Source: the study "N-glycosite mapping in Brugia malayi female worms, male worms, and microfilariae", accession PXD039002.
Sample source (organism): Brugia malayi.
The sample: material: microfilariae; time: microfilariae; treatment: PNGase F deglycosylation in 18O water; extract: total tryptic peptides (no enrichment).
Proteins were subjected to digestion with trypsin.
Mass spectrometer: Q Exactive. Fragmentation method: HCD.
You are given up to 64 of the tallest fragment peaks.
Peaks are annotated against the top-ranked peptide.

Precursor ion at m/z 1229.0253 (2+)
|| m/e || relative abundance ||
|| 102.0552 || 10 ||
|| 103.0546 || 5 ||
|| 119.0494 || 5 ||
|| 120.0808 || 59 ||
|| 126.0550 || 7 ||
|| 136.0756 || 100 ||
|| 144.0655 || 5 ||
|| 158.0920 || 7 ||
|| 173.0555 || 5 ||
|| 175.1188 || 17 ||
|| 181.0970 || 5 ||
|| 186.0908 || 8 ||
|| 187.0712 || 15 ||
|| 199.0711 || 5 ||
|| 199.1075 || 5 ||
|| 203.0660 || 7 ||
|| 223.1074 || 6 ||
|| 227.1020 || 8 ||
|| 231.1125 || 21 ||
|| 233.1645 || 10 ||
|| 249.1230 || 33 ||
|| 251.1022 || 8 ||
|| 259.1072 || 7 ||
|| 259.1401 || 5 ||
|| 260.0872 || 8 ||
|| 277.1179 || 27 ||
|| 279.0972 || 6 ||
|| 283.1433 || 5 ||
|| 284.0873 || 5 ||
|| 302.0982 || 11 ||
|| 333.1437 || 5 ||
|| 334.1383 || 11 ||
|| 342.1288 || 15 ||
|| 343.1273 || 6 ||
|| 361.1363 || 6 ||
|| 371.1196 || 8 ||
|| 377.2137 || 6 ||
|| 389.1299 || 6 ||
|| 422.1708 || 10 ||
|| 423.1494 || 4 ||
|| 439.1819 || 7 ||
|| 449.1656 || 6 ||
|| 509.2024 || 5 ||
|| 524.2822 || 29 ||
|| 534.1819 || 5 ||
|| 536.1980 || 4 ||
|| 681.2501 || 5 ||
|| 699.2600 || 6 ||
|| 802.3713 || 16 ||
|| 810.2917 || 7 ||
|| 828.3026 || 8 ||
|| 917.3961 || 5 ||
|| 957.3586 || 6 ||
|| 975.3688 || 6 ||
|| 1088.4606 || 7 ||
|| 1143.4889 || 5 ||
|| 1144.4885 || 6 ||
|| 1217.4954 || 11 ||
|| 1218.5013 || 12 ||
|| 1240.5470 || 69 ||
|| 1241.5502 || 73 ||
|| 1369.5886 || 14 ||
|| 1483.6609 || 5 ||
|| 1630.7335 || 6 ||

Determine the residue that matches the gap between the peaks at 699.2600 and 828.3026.
The two peaks differ by 129.0426; this matches glutamate (E), residue mass 129.0426.

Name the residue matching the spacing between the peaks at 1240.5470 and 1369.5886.
The match is glutamate (E): gap 129.0416, residue mass 129.0426.

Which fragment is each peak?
{"175.12": "y1 +R", "377.21": "y3 +TT", "524.28": "y4 +F", "802.37": "y6 +YD", "917.40": "y7 +D", "1143.49": "y9 +PE", "1240.55": "y10 +P", "1369.59": "y11 +E", "277.12": "b2 +EF", "699.26": "b6", "828.30": "b7 +E", "975.37": "b8 +F", "1088.46": "b9 +I", "1217.50": "b10 +E", "158.09": "y1-NH3", "259.14": "y2-NH3", "259.11": "b2-H2O", "422.17": "b3-H2O", "509.20": "b4-H2O", "681.25": "b6-H2O", "810.29": "b7-H2O", "957.36": "b8-H2O", "102.06": "a1", "249.12": "a2", "173.06": "internal DG", "187.07": "internal GE", "199.11": "internal EP-CO", "203.07": "internal SD", "223.11": "internal YS-CO", "227.10": "internal EP", "251.10": "internal YS", "260.09": "internal SDG", "279.10": "internal DY", "284.09": "internal DGE-H2O", "302.10": "internal DGE", "334.14": "internal GEF", "342.13": "internal PED", "389.13": "internal SDGE", "423.15": "internal YSDG", "439.18": "internal PPED", "449.17": "internal DGEF", "120.08": "immonium F", "136.08": "immonium Y", "1144.49": "y9 isotope", "1218.50": "b10 isotope", "1241.55": "y10 isotope"}

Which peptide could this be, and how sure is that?
- EFYSDGEFIEPPEDYDFTTR	almost certain

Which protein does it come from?
Ammonium Transporter Family protein (Bm3199, A0A4E9FXL6), residues 442 to 461; it is shared, with other genes numbering 1.

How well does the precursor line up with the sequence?
The calculated m/z is 1229.0239, so the error is +1.2 ppm.

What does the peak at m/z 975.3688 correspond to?
The peak at m/z 975.3688 is the ion b8, which here means the first 8 residues (EFYSDGEF), charge 1+.

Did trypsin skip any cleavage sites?
None.